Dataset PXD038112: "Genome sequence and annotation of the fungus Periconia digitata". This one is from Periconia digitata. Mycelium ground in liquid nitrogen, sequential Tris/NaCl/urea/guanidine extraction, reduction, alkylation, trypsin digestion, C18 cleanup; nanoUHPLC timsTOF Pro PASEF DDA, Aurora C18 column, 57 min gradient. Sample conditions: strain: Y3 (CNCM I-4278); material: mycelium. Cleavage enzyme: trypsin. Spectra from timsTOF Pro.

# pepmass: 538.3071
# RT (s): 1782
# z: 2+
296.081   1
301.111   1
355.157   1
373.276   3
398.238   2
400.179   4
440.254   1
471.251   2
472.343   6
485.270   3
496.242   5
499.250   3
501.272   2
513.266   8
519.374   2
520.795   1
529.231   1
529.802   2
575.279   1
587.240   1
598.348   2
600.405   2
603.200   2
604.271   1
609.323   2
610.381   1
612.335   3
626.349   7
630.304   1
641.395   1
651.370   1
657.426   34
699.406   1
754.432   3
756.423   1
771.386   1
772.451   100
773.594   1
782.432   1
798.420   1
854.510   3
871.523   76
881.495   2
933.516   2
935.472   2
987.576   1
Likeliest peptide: GFVDGQVLLK
Est. probability: 99%
Mods: none
Formula: C50H82N12O14
Mass error: -7.2 ppm
Share of listed intensity explained: 79%
Bonds covered: 6 of 9
Taxon: Periconia digitata
Peaks accounted for: DGQ internal = 301.111; y3 = 373.276; GQVL internal = 398.238; VDGQ internal = 400.179; y4 = 472.343; parent-NH3++ = 529.802; b6-NH3 = 587.240; y5 = 600.405; b6 = 604.271; y6 = 657.426; y7-H2O = 754.432; y7 = 772.451; b8-H2O = 798.420; y8 = 871.523